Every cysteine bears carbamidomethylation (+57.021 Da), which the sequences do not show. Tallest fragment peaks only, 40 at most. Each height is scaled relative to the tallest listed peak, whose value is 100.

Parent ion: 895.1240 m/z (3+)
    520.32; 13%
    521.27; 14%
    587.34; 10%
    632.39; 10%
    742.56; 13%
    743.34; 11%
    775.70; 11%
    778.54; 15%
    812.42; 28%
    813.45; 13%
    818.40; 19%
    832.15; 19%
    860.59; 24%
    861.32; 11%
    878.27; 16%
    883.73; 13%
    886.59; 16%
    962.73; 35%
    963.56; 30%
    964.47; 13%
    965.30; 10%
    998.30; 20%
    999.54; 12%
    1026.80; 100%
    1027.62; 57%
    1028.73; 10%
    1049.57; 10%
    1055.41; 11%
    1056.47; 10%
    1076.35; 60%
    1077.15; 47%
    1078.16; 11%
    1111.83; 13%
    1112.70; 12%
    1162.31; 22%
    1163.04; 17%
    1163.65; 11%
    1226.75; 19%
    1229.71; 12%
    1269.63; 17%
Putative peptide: TMQTAVGAFGGPEHTQADALLPLMVK (prob. 90%)
Elemental formula: C118H191N31O36S2
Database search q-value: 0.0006
Measured neutral mass: 2682.350 Da
Order taken from the database: T1-Q3, F9-G10, P12-L21, P22-K26
Interpreted peaks:
    520.32; 13% (none)
    521.27; 14% (none)
    587.34; 10% (y5)
    632.39; 10% (b6)
    742.56; 13% (none)
    743.34; 11% (none)
    775.70; 11% (none)
    778.54; 15% (none)
    812.42; 28% (none)
    813.45; 13% (none)
    818.40; 19% (none)
    832.15; 19% (y15 2+)
    860.59; 24% (y16 2+)
    861.32; 11% (none)
    878.27; 16% (none)
    883.73; 13% (none)
    886.59; 16% (none)
    962.73; 35% (y18 2+)
    963.56; 30% (none)
    964.47; 13% (none)
    965.30; 10% (none)
    998.30; 20% (y19 2+)
    999.54; 12% (none)
    1026.80; 100% (y20 2+)
    1027.62; 57% (none)
    1028.73; 10% (none)
    1049.57; 10% (none)
    1055.41; 11% (none)
    1056.47; 10% (none)
    1076.35; 60% (y21 2+)
    1077.15; 47% (none)
    1078.16; 11% (none)
    1111.83; 13% (y22 2+)
    1112.70; 12% (none)
    1162.31; 22% (y23 2+)
    1163.04; 17% (none)
    1163.65; 11% (none)
    1226.75; 19% (none)
    1229.71; 12% (none)
    1269.63; 17% (none)

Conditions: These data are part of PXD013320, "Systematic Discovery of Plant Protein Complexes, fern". Species sampled: Ceratopteris richardii. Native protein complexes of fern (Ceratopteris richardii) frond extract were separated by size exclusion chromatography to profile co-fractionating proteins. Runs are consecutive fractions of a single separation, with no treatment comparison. Experimental condition: run type: fraction series; material: frond extract; extract: native extract, size exclusion chromatography. Proteins were cut into peptides with trypsin. The instrument used was Orbitrap Fusion. Fragment masses are of low resolution, good to about 0.5 m/z.